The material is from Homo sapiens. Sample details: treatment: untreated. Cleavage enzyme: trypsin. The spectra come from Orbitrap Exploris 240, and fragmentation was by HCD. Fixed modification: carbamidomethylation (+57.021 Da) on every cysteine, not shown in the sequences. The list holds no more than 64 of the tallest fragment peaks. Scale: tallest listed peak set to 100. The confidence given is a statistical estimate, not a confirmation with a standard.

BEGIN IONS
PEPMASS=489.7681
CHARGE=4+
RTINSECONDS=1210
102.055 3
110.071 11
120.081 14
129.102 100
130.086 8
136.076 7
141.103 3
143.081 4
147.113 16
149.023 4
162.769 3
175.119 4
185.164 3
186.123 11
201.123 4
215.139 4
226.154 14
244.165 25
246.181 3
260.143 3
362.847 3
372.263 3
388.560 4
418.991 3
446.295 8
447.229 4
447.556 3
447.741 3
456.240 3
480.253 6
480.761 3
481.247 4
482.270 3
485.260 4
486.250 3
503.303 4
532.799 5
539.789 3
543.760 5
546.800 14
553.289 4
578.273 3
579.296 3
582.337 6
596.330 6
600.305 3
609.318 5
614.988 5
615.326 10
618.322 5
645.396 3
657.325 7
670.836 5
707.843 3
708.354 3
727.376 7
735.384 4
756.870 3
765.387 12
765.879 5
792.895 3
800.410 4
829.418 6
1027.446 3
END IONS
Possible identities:
1. LGKKGEADRHVFDMKPK - 99%
Modifications: none | Formula: C86H142N26O24S | Calculated monoisotopic mass: 1955.0411 Da | Intensity explained: 60% | Cleavages seen: 9 of 16 | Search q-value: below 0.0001 | From protein: GTP-binding protein 4 (GTPBP4, Q9BZE4) | Location: 603-619 | Protein's organism: Homo sapiens | Residues whose order the peaks leave open: G2-K3, K4-H10
Peak identities: {"y1-H2O+": 129.102, "y2+": 244.165, "y1+": 147.113, "imm F": 120.081, "b10++": 546.800, "y2-H2O+": 226.154, "y6+": 765.387, "imm H": 110.071, "y1-NH3+": 130.086, "b13++": 727.376, "b11++": 596.330, "y14++": 829.418, "y5+": 618.322, "y16+++": 614.988, "y14+++": 553.289, "b13+++": 485.260, "y4+": 503.303, "b3-H2O++": 141.103, "y13-NH3++": 756.870, "imm E": 102.055, "b14++": 792.895, "y3+": 372.263}